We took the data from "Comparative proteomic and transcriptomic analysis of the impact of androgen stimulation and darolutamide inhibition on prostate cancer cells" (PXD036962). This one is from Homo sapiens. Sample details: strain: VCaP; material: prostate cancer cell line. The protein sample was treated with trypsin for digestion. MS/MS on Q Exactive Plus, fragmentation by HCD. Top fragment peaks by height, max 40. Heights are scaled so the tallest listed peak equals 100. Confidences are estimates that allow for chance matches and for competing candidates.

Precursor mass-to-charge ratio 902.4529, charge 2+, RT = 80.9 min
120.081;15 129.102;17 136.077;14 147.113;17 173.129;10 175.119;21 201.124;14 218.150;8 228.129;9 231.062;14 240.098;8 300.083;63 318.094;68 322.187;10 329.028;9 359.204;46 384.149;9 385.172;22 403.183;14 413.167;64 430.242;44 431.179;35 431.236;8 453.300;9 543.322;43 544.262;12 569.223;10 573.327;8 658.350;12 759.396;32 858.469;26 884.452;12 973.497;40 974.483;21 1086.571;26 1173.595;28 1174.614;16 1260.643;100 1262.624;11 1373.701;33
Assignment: DDSIISSLDVTDIAPSR
Match confidence: 99%
Molecular formula: C75H126N20O31
Mass error: +0.8 ppm
Explained intensity: 70%
Backbone bonds with an ion: 13 of 16
From protein: DNA repair protein XRCC4 (XRCC4, Q13426)
Location: 254-270
Measured neutral mass: 1802.891 Da
Ions assigned:
120.081;15 [none] 129.102;17 [none] 136.077;14 [none] 147.113;17 [none] 173.129;10 [internal-SI-CO] 175.119;21 [y1] 201.124;14 [internal-SI] 218.150;8 [none] 228.129;9 [none] 231.062;14 [b2] 240.098;8 [none] 300.083;63 [b3-H2O] 318.094;68 [b3] 322.187;10 [none] 329.028;9 [none] 359.204;46 [y3] 384.149;9 [none] 385.172;22 [none] 403.183;14 [a4] 413.167;64 [b4-H2O] 430.242;44 [y4] 431.179;35 [b4] 431.236;8 [none] 453.300;9 [none] 543.322;43 [y5] 544.262;12 [b5] 569.223;10 [none] 573.327;8 [none] 658.350;12 [y6] 759.396;32 [y7] 858.469;26 [y8] 884.452;12 [none] 973.497;40 [y9] 974.483;21 [none] 1086.571;26 [y10] 1173.595;28 [none] 1174.614;16 [none] 1260.643;100 [y12] 1262.624;11 [none] 1373.701;33 [none]